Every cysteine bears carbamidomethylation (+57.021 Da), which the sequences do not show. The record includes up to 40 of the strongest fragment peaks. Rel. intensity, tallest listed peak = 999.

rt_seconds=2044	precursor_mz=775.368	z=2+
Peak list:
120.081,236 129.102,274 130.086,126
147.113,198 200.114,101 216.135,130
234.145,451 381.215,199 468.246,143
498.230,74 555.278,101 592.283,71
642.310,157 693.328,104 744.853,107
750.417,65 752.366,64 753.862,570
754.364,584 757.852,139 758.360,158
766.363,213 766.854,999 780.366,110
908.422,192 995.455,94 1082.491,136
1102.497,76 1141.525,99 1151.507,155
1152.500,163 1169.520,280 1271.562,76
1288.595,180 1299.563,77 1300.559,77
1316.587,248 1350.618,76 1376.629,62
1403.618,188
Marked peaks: y1 = 147.113, y2 = 234.145, y3 = 381.215, y4 = 468.246, y5 = 555.278, y6 = 642.310, y11 = 1102.497, y13 = 1350.618, b1 = 200.114, b5 = 592.283, b6 = 693.328, b7 = 780.366, b8 = 908.422, b9 = 995.455, b9^2+ = 498.230, b10 = 1082.491, b11 = 1169.520, b12 = 1316.587, b13 = 1403.618, y1-H2O = 129.102, y1-NH3 = 130.086, y2-H2O = 216.135, b11-H2O = 1151.507, b11-NH3 = 1152.500, b12-NH3 = 1299.563, a7 = 752.366, a11 = 1141.525, a12 = 1288.595, p-H2O^2+ = 766.363, p-NH3^2+ = 766.854, immonium F = 120.081, b12-NH3 iso1 = 1300.559
Best candidate: [Carbamyl]-RTFGSTSQSSSFSK - firm, 99%
Modified residues: carbamylation on the N-terminus
Calculated monoisotopic mass: 1548.7168 Da
Matched intensity: 77%
Source protein: Zinc finger protein 644 (ZNF644, Q9H582)
Organism: Homo sapiens
Measured neutral mass: 1548.721 Da
Stretches of unproven order: T2-F3, G4-S5

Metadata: Sample: Homo sapiens. Recorded for this sample: strain: U2OS; treatment: hydroxyurea; time: 24 h; extract: His10-SUMO-2 conjugate purification (denaturing). Digestion: trypsin. Fragmentation technique: HCD.